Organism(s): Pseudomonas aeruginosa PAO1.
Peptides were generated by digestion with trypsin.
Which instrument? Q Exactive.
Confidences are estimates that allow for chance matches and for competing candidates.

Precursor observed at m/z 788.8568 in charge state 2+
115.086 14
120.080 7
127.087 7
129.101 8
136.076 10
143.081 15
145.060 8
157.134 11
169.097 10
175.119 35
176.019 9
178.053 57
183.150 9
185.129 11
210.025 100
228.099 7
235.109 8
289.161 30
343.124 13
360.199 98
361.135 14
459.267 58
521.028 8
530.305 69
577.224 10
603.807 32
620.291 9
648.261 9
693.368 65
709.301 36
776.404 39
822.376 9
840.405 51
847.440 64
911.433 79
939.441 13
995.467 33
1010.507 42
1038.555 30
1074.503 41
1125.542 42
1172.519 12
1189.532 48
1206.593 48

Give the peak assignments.
115.09 a2, 136.08 imm. Y, 143.08 b2, 145.06 internal-SG, 175.12 y1, 235.11 internal-YA, 289.16 y2, 360.20 y3, 361.14 internal-SGTD, 459.27 y4, 530.31 y5, 648.26 b7-18, 693.37 y6, 709.30 y13-17^2+, 776.40 y7-64, 840.41 y7, 847.44 y8-64, 911.43 y8, 1010.51 y9-64, 1074.50 y9, 1189.53 y10

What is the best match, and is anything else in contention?
AASGTDYAM[Oxidation]YAVANR
Reliability: 99%

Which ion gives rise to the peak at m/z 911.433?
At m/z 911.433 the ion is y8, which denotes the last 8 residues (AMYAVANR), charge 1+.